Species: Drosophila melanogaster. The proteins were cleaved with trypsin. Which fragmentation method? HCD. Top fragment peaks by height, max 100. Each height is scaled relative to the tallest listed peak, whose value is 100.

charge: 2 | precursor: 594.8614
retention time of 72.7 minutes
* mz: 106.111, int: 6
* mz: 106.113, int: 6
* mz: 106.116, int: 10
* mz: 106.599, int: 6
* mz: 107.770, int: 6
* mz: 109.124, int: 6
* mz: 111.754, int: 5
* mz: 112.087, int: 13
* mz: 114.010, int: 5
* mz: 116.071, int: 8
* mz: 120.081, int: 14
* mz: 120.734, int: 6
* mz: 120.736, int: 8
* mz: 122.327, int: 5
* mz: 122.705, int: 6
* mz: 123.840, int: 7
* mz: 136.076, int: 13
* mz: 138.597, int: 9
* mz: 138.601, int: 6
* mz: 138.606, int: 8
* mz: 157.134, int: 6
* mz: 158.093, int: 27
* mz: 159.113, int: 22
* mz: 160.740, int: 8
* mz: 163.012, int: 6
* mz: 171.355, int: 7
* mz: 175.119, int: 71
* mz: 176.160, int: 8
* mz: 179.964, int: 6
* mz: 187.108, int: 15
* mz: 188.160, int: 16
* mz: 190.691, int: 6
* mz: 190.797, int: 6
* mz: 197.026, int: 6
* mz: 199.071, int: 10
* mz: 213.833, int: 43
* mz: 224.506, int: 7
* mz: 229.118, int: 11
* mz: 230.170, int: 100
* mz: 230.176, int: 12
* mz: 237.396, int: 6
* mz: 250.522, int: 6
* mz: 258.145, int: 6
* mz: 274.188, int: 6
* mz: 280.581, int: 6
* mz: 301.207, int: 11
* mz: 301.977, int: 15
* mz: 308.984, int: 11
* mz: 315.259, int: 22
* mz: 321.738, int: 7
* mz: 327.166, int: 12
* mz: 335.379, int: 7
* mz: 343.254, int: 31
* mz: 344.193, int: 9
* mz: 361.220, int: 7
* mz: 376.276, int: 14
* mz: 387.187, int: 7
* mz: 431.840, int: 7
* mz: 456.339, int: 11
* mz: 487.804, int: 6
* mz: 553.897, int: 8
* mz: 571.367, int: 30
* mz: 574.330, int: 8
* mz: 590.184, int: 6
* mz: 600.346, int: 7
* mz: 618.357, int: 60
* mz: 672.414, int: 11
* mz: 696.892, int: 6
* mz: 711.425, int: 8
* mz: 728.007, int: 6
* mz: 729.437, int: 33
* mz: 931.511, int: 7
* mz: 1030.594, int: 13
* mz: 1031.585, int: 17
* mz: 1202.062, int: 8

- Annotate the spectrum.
  y1+ = 175.119 | y2+ = 274.188 | y3+ = 361.220 | y6+ = 618.357 | b1+ = 343.254 | b2+ = 456.339 | b3+ = 571.367 | b4+ = 672.414 | b5+ = 729.437 | y1-NH3+ = 158.093 | y3-NH3+ = 344.193 | y6-H2O+ = 600.346 | b5-H2O+ = 711.425 | a1+ = 315.259 | TGV internal = 258.145 | LDTG internal = 387.187 | imm R-NH3 = 112.087 | intact tag = 230.170

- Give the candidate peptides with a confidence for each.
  {"[TMT6plex]-ILDTGVSVR": 0.99}

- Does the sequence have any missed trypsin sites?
  No.

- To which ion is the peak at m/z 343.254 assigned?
  Ion b1+ is the peak at m/z 343.254: the first residue (I), charge 1+.

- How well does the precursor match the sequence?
  The error is +0.5 ppm relative to the theoretical m/z of 594.8611.

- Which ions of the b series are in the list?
  b1, b2, b3, b4 and b5.